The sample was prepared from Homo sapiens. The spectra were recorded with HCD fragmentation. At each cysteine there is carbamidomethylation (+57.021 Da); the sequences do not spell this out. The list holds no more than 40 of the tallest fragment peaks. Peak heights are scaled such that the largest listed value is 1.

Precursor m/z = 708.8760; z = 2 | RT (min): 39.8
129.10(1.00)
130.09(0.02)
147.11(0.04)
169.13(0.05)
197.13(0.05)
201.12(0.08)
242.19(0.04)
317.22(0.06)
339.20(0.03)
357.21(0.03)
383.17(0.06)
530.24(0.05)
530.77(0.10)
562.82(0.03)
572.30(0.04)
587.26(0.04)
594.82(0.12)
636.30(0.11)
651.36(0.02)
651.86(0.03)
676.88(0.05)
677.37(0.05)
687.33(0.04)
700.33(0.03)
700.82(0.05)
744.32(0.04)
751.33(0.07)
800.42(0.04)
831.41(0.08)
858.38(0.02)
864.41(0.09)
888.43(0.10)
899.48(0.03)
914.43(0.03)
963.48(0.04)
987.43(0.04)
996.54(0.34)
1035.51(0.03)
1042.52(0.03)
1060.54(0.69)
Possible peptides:
1. DLKPVIDGM[+15.9949]DGIK - 99%
Elemental formula: C61H105N15O21S | Matched intensity: 82% | Bonds covered: 9 of 12 | Taxon: Homo sapiens | Measured neutral mass: 1415.737 Da
Marked peaks:
129.10	y1-H2O
130.09	y1-NH3
147.11	y1
201.12	a2
242.19	y2-H2O
317.22	y3
339.20	b3-H2O
357.21	b3
530.77	y10++
562.82	y11-CH4SO++
572.30	y6-CH4SO
594.82	y11++
636.30	y6
651.36	y12++
651.86	y12++ isotope
676.88	precursor-CH4SO++
687.33	y7-CH4SO
751.33	y7
800.42	y8-CH4SO
864.41	y8
899.48	y9-CH4SO
963.48	y9
996.54	y10-CH4SO
1042.52	y10-H2O
1060.54	y10